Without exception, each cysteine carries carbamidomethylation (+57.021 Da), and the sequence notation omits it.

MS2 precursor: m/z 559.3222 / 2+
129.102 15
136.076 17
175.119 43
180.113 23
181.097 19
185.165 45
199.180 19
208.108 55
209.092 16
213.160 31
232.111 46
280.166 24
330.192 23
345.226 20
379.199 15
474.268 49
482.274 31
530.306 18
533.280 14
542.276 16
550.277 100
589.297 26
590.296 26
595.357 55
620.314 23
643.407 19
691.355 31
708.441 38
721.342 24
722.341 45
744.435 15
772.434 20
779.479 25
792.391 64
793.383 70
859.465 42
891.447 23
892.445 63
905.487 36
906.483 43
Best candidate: LVLTASGGPFR
P(correct): 0.99
Lower-ranked matches: none close
Precursor mass error: +0.6 ppm
Backbone bonds with an ion: 6 of 10
From protein: 1-deoxy-D-xylulose 5-phosphate reductoisomerase (dxr, P9WNS1)
Residues: 172-182
Organism: Mycobacterium tuberculosis
Observed mass: 1116.630 Da
Annotated peaks:
129.102 15 <?>
136.076 17 <?>
175.119 43 <y1>
180.113 23 <?>
181.097 19 <?>
185.165 45 <a2>
199.180 19 <?>
208.108 55 <?>
209.092 16 <?>
213.160 31 <b2>
232.111 46 <?>
280.166 24 <?>
330.192 23 <?>
345.226 20 <?>
379.199 15 <?>
474.268 49 <?>
482.274 31 <?>
530.306 18 <?>
533.280 14 <y5>
542.276 16 <?>
550.277 100 <?>
589.297 26 <?>
590.296 26 <?>
595.357 55 <?>
620.314 23 <y6>
643.407 19 <?>
691.355 31 <y7>
708.441 38 <?>
721.342 24 <?>
722.341 45 <?>
744.435 15 <?>
772.434 20 <?>
779.479 25 <?>
792.391 64 <y8>
793.383 70 <?>
859.465 42 <?>
891.447 23 <?>
892.445 63 <?>
905.487 36 <y9>
906.483 43 <?>

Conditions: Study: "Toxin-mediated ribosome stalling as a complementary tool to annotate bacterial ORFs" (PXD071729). The sample was obtained from Mycobacterium tuberculosis H37Rv. Proteins were subjected to digestion with trypsin. The spectra were recorded on Orbitrap Eclipse.